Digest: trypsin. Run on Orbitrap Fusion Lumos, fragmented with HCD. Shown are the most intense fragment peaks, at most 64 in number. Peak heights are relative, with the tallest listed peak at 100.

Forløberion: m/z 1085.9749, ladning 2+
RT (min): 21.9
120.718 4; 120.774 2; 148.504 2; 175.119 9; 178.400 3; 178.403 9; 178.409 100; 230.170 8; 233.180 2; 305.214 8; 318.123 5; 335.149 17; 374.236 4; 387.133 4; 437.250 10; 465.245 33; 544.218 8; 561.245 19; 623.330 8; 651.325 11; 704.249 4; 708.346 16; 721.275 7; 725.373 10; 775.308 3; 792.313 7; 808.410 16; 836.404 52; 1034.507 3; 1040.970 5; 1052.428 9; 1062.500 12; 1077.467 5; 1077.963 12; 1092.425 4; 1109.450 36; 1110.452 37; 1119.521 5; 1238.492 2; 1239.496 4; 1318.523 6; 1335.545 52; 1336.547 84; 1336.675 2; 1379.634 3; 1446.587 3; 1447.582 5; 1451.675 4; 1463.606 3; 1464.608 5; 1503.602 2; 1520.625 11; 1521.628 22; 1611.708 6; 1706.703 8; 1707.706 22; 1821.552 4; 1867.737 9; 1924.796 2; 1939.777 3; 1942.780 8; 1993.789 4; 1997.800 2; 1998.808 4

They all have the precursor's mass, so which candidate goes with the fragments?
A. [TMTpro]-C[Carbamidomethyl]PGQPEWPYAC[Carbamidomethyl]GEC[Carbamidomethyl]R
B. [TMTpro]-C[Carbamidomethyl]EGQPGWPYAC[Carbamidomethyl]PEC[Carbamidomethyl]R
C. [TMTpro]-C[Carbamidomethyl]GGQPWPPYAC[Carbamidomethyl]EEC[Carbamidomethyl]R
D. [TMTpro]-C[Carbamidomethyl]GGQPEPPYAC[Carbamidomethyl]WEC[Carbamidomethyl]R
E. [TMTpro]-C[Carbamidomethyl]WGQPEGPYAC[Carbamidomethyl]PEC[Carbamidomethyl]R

Selected: E, [TMTpro]-C[Carbamidomethyl]WGQPEGPYAC[Carbamidomethyl]PEC[Carbamidomethyl]R.

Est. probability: 0.99
Explained peaks:
1336.55	y11 isotope
836.40	b4
1335.55	y11
1110.45	y9 isotope
1109.45	y9
465.25	b1
561.25	y4
335.15	y2
708.35	b3
808.41	a4
1077.96	p-NH3²⁺ isotope
1062.50	b6
651.33	b2
1520.63	y13
437.25	a1
175.12	y1
1052.43	y8
544.22	y4-NH3
623.33	a2
305.21	intact tag
1706.70	y14
721.28	y5
792.31	y6
1318.52	y11-NH3
1077.47	p-NH3²⁺
1119.52	b7
318.12	y2-NH3
1447.58	y12-NH3 isotope
704.25	y5-NH3
1092.43	y9-NH3
387.13	internal-C[Carbamidomethyl]PE
1034.51	a6
1379.63	b9
1446.59	y12-NH3
1463.61	y12
1503.60	y13-NH3
1238.49	y10